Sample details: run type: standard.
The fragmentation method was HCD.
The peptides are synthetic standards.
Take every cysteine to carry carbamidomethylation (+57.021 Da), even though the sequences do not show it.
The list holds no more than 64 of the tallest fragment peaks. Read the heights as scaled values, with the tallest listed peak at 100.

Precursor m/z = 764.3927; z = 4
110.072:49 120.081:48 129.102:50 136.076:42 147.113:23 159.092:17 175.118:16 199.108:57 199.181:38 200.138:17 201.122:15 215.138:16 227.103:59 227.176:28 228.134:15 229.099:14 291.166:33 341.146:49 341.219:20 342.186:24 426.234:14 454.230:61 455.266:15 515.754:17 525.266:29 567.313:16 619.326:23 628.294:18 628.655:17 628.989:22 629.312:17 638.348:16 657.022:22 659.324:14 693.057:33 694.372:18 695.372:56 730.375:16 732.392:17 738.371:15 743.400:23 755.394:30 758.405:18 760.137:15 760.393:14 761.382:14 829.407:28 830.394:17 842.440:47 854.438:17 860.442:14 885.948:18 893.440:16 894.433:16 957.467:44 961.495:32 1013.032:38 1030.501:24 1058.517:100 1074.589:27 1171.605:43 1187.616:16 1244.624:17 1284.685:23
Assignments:
147.113 → y1 +K
291.166 → y3 +SG
525.266 → y5 +AY
638.348 → y6 +L
695.372 → y7 +G
842.440 → y8 +F
957.467 → y9 +D
1058.517 → y10 +T
1171.605 → y11 +I
1284.685 → y12 +L
1013.032 → y19^2+
1244.624 → y22^2+ +YYH
227.103 → b2 +PE
341.146 → b3 +N
454.230 → b4 +L
567.313 → b5 +L
730.375 → b6 +Y
893.440 → b7 +Y
1030.501 → b8 +H
515.754 → b8^2+
628.655 → b16^3+
738.371 → b19^3+ +ITD
129.102 → y1-H2O
199.108 → a2
426.234 → a4
760.137 → prec-NH3^4+
199.181 → internal LL-CO
200.138 → internal NL-CO
215.138 → internal IT
227.176 → internal LL
228.134 → internal NL
341.219 → internal NLL
628.294 → internal PGEESK
110.072 → imm H
120.081 → imm F
136.076 → imm Y
628.989 → b16^3+ M+1
760.393 → prec-NH3^4+ M+1
Peptide: PENLLYYHPGEESKILITDFGLAYSGK
Confidence in the match: 99%
Modifications: none
Elemental formula: C142H212N32O43
Calculated monoisotopic mass: 3053.5386 Da
Error: +1.0 ppm
Intensity explained: 70%
Backbone bonds with an ion: 17 of 26